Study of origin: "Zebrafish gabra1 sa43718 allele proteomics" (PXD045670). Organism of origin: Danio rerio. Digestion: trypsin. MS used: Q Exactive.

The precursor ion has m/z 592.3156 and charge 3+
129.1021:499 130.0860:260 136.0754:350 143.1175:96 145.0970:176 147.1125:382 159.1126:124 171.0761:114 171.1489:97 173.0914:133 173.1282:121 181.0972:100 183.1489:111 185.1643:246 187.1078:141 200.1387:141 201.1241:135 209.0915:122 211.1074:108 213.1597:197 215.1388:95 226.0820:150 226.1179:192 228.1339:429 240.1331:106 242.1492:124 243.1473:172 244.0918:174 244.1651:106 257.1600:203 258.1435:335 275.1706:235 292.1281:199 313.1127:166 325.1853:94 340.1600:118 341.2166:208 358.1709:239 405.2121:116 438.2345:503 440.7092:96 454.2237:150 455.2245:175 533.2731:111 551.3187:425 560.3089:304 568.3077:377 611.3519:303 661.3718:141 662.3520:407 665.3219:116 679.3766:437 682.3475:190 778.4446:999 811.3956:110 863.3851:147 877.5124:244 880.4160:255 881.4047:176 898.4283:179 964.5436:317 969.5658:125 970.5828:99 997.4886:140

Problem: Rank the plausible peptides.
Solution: NKDPLNESVVQLYQK, 0.99

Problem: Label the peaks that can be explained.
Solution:
147.1125  y1+ +K
275.1706  y2+ +Q
438.2345  y3+ +Y
551.3187  y4+ +L
679.3766  y5+ +Q
778.4446  y6+ +V
877.5124  y7+ +V
964.5436  y8+ +S
243.1473  b2+ +NK
358.1709  b3+ +D
455.2245  b4+ +P
568.3077  b5+ +L
682.3475  b6+ +N
811.3956  b7+ +E
898.4283  b8+ +S
997.4886  b9+ +V
129.1021  y1-H2O+
130.0860  y1-NH3+
257.1600  y2-H2O+
258.1435  y2-NH3+
211.1074  y3-NH3++
662.3520  y5-NH3+
226.1179  b2-NH3+
340.1600  b3-H2O+
171.0761  b3-NH3++
665.3219  b6-NH3+
880.4160  b8-H2O+
881.4047  b8-NH3+
440.7092  b8-H2O++
159.1126  int(SV-CO)
187.1078  int(SV)
200.1387  int(LN-CO)
226.0820  int(NE-H2O)
228.1339  int(LN)
242.1492  int(QL)
244.0918  int(NE)
292.1281  int(YQ)
325.1853  int(PLN)
341.2166  int(VQL)
405.2121  int(QLY)
533.2731  int(QLYQ)
136.0754  imm. Y

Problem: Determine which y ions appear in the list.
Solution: y1, y2, y3, y4, y5, y6, y7 and y8.

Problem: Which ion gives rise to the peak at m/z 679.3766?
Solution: The signal at m/z 679.3766 corresponds to y5+, namely the last 5 residues (QLYQK), charge 1+.